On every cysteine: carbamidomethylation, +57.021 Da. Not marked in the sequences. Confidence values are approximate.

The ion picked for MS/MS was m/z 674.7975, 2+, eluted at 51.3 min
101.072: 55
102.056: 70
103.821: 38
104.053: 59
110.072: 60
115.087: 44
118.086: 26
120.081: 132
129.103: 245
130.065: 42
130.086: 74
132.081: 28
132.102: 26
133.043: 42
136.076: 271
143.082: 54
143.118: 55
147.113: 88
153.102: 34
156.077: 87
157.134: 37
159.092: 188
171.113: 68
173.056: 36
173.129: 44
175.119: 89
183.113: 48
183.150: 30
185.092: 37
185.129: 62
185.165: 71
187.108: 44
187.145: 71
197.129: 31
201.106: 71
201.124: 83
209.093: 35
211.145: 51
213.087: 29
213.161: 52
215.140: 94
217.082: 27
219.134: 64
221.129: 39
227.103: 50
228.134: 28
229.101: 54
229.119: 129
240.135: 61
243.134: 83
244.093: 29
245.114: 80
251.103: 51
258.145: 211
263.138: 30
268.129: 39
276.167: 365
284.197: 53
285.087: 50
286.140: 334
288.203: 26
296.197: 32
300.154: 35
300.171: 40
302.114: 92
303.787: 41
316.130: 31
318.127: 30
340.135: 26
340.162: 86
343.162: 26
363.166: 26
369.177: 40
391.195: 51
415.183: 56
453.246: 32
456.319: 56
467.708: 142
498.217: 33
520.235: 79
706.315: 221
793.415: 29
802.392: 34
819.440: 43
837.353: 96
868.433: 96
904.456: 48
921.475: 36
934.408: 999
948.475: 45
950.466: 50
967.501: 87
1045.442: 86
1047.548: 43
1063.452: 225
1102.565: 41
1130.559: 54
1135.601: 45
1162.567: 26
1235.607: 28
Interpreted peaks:
| m/z | ion |
|---|---|
| 175.119 | y1 +R |
| 276.167 | y2 +T |
| 391.195 | y3 +D |
| 520.235 | y4 +E |
| 706.315 | y5 +W |
| 837.353 | y6 +M |
| 934.408 | y7 +P |
| 467.708 | y7^2 |
| 1063.452 | y8 +E |
| 173.056 | b2 +DG |
| 286.140 | b3 +I |
| 415.183 | b4 +E |
| 1045.442 | y8-H2O |
| 268.129 | b3-H2O |
| 258.145 | a3 |
| 143.118 | int GI-CO |
| 171.113 | int GI |
| 201.106 | int PM-CO |
| 209.093 | int EP-H2O |
| 215.140 | int IE-CO |
| 217.082 | int DT |
| 227.103 | int EP |
| 229.101 | int PM |
| 243.134 | int IE |
| 300.154 | int GIE |
| 316.130 | int WE |
| 318.127 | int MW |
| 102.056 | imm(E) |
| 104.053 | imm(M) |
| 159.092 | imm(W) |
Best match: DGIEPMWEDTR, 0.99
Modifications: none; Monoisotopic mass: 1347.5765 Da; Precursor error: +2.9 ppm; Cleavages seen: 9 of 10; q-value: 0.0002; Precursor neutral mass: 1347.580 Da

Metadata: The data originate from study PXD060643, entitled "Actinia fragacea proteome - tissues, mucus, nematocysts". Organism(s): Actinia fragacea. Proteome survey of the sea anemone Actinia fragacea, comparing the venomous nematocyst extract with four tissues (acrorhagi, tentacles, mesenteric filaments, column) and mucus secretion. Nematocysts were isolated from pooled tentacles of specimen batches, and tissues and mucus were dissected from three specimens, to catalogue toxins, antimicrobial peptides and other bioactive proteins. Sample conditions: extract: SDT buffer protein extract, trypsin digest. The digesting enzyme was trypsin. Mass spectrometer: Q Exactive HF. Fragmentation method: HCD.